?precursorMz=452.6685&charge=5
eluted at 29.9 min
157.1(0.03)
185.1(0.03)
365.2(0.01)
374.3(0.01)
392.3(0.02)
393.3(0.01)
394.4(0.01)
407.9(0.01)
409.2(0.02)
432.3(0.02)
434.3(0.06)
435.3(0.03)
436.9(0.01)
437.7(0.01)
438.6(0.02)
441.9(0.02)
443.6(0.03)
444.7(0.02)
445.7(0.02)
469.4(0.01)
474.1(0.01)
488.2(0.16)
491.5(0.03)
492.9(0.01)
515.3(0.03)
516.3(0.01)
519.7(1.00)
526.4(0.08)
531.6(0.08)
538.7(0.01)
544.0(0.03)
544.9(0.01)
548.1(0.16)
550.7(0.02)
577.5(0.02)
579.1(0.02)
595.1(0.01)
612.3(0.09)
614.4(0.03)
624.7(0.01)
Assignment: ALLKVSADYRPGLKVAGMLTR [90%]
PTMs: none; Calculated mass: 2258.2933 Da; Explained intensity: 12%; Backbone bonds with an ion: 3 of 20; Protein: Small ribosomal subunit protein uS9 (rpsI, Q4A938); Protein positions: 88-108; Observed mass: 2258.306 Da; Residues the ladder does not order: A1-L2, L3-S6, A7-D8, Y9-R21
Fragment assignments:
157.1(0.03) ?
185.1(0.03) b2
365.2(0.01) ?
374.3(0.01) ?
392.3(0.02) ?
393.3(0.01) ?
394.4(0.01) ?
407.9(0.01) ?
409.2(0.02) ?
432.3(0.02) ?
434.3(0.06) ?
435.3(0.03) ?
436.9(0.01) ?
437.7(0.01) ?
438.6(0.02) ?
441.9(0.02) ?
443.6(0.03) ?
444.7(0.02) ?
445.7(0.02) ?
469.4(0.01) ?
474.1(0.01) ?
488.2(0.16) y13+++
491.5(0.03) ?
492.9(0.01) ?
515.3(0.03) ?
516.3(0.01) ?
519.7(1.00) ?
526.4(0.08) ?
531.6(0.08) ?
538.7(0.01) ?
544.0(0.03) ?
544.9(0.01) ?
548.1(0.16) ?
550.7(0.02) ?
577.5(0.02) ?
579.1(0.02) ?
595.1(0.01) ?
612.3(0.09) b6
614.4(0.03) ?
624.7(0.01) ?

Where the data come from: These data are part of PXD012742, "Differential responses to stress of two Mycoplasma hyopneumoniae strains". Species in the dataset: Mesomycoplasma hyopneumoniae J and Mesomycoplasma hyopneumoniae 7448. Sample details: strain: 7448; treatment: control (no stress). The digest was prepared with trypsin. Mass spectrometer: LTQ Orbitrap Elite. Fragmentation method: CID. MS2 resolution: low (0.5 m/z tolerance).